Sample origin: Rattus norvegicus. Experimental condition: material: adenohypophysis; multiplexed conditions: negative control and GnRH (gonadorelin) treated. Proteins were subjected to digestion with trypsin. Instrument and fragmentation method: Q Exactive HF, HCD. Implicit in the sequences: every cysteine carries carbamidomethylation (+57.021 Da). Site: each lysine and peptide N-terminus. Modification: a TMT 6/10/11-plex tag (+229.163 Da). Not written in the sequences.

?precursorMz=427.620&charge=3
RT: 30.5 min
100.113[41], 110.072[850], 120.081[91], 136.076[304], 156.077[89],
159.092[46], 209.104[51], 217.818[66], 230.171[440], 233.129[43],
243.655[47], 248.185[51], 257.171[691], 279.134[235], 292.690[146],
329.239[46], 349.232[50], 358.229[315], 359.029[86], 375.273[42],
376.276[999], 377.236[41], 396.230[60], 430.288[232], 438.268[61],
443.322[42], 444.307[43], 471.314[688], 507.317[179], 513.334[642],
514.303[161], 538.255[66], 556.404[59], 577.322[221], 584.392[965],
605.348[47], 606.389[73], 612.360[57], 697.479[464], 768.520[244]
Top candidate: QLLLAHK (confident)
PTMs: only the fixed ones | Monoisotopic mass: 1279.8382 Da | Intensity explained: 73% | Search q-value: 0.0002 | Residues whose order the peaks leave open: none
Peak identities:
376.276  y1
513.334  y2
257.171  y2++
292.690  y3++
349.232  y4++
358.229  b1
471.314  b2
584.392  b3
697.479  b4
768.520  b5
443.322  a2
556.404  a3
209.104  AH internal
110.072  imm H
230.171  tag ion